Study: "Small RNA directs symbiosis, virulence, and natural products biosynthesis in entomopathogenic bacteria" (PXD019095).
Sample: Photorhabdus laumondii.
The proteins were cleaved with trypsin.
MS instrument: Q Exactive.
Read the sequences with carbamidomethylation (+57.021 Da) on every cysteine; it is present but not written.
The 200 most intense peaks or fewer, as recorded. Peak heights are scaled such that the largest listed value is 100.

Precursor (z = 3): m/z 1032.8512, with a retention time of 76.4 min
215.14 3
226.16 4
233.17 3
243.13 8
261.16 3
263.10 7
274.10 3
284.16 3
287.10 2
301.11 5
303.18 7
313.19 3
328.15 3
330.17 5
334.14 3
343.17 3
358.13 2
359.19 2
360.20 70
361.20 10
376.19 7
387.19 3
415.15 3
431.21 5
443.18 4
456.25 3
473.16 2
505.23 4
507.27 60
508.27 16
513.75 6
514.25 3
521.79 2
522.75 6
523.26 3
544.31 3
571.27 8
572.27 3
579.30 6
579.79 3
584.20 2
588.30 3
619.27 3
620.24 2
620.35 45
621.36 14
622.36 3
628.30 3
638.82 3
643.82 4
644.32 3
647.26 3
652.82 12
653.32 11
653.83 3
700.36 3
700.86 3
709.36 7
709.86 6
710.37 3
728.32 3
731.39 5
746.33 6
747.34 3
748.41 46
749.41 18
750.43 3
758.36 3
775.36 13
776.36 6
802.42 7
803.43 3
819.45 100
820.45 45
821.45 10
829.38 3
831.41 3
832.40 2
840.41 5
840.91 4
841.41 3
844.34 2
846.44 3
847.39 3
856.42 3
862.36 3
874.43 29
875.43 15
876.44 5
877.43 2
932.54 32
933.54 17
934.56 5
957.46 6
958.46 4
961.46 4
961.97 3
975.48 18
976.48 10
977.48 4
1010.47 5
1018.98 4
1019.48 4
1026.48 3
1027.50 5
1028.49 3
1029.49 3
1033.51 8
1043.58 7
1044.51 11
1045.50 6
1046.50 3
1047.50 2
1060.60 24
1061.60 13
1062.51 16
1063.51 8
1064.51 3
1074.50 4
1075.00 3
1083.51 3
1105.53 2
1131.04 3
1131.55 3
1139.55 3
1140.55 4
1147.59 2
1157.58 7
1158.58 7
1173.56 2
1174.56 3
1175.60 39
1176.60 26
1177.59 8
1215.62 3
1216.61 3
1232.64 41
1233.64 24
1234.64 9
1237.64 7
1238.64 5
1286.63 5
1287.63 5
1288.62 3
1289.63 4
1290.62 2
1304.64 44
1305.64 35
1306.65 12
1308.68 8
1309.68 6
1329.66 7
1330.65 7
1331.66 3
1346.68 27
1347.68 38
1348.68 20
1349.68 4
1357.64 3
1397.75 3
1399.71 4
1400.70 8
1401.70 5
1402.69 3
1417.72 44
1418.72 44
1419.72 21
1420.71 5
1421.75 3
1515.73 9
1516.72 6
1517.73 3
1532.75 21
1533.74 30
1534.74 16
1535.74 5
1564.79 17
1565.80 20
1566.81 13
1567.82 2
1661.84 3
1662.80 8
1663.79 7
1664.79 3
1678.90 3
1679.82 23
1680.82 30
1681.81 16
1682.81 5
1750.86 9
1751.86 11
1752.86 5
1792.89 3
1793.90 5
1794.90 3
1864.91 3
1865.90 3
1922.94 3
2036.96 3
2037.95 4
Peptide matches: {"KPTEDGFVTSLELFDANGDQIAQLFGQR": "99%"}
Mods: none
Chemical formula: C137H210N36O46
Precursor mass error: +3.8 ppm
Matched intensity: 92%
Cleavages seen: 24 of 27
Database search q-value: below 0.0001
Species: Photorhabdus laumondii
Measured neutral mass: 3095.532 Da
Residues whose order the peaks leave open: K1-P2, T3-E4, Q27-R28
What each peak is:
int(LE-CO) 215.14
b2 226.16
int(LF-CO) 233.17
int(LE) 243.13
int(LF) 261.16
int(FD) 263.10
int(NGD) 287.10
int(DAN) 301.11
y2 303.18
int(QIA) 313.19
int(PTE) 328.15
int(SLE) 330.17
int(FDA) 334.14
y3-NH3 343.17
int(DANG) 358.13
y3 360.20
y3 iso1 361.20
int(LFD) 376.19
int(NGDQ) 415.15
int(TSLE) 431.21
int(PTED) 443.18
b4 456.25
int(ELFD) 505.23
y4 507.27
y4 iso1 508.27
b10-H2O²⁺ 522.75
b10-H2O²⁺ iso1 523.26
b5 571.27
b5 iso1 572.27
b11-H2O²⁺ 579.30
b11-H2O²⁺ iso1 579.79
b11²⁺ 588.30
y5 620.35
y5 iso1 621.36
y5 iso2 622.36
b6 628.30
b12-H2O²⁺ 643.82
b12-H2O²⁺ iso1 644.32
int(PTEDGF) 647.26
b12²⁺ 652.82
b12²⁺ iso1 653.32
b12²⁺ iso2 653.83
b13-H2O²⁺ 700.36
b13-H2O²⁺ iso1 700.86
b13²⁺ 709.36
b13²⁺ iso1 709.86
b13²⁺ iso2 710.37
y6-NH3 731.39
y6 748.41
y6 iso1 749.41
b7 775.36
b7 iso1 776.36
y7-NH3 802.42
y7-NH3 iso1 803.43
y7 819.45
y7 iso1 820.45
y7 iso2 821.45
b15-H2O²⁺ 831.41
b15²⁺ 840.41
b15²⁺ iso1 840.91
b15²⁺ iso2 841.41
a8 846.44
b8-H2O 856.42
b8 874.43
b8 iso1 875.43
b8 iso2 876.44
b8 iso3 877.43
y8 932.54
y8 iso1 933.54
y8 iso2 934.56
b9-H2O 957.46
b9-H2O iso1 958.46
b18²⁺ 961.46
b18²⁺ iso1 961.97
b9 975.48
b9 iso1 976.48
b9 iso2 977.48
b19-NH3²⁺ 1010.47
b19²⁺ 1018.98
b19²⁺ iso1 1019.48
b10-H2O 1044.51
b10-H2O iso1 1045.50
b10-H2O iso2 1046.50
b10-H2O iso3 1047.50
y9 1060.60
y9 iso1 1061.60
b10 1062.51
b10 iso1 1063.51
b10 iso2 1064.51
b20-NH3²⁺ 1074.50
b20-NH3²⁺ iso1 1075.00
b21-NH3²⁺ 1131.04
b21-NH3²⁺ iso1 1131.55
b21²⁺ 1139.55
a11 1147.59
b11-H2O 1157.58
b11-H2O iso1 1158.58
b11 1175.60
b11 iso1 1176.60
b11 iso2 1177.59
y11-NH3 1215.62
y11-NH3 iso1 1216.61
y11 1232.64
y11 iso1 1233.64
y11 iso2 1234.64
b12-H2O 1286.63
b12-H2O iso1 1287.63
b12-H2O iso2 1288.62
b12-H2O iso3 1289.63
b12 1304.64
b12 iso1 1305.64
b12 iso2 1306.65
y12-NH3 1329.66
y12-NH3 iso1 1330.65
y12-NH3 iso2 1331.66
y12 1346.68
y12 iso1 1347.68
y12 iso2 1348.68
y12 iso3 1349.68
b13-H2O 1399.71
b13-NH3 1400.70
b13-NH3 iso1 1401.70
b13-NH3 iso2 1402.69
b13 1417.72
b13 iso1 1418.72
b13 iso2 1419.72
b13 iso3 1420.71
y14-NH3 1515.73
y14-NH3 iso1 1516.72
y14-NH3 iso2 1517.73
y14 1532.75
y14 iso1 1533.74
y14 iso2 1534.74
y14 iso3 1535.74
b14 1564.79
b14 iso1 1565.80
b14 iso2 1566.81
b14 iso3 1567.82
b15-NH3 1662.80
b15-NH3 iso1 1663.79
b15-NH3 iso2 1664.79
b15 1679.82
b15 iso1 1680.82
b15 iso2 1681.81
b15 iso3 1682.81
b16 1750.86
b16 iso1 1751.86
b16 iso2 1752.86
y16 1792.89
y16 iso1 1793.90
y16 iso2 1794.90
b17 1864.91
b17 iso1 1865.90
b19 2036.96
b19 iso1 2037.95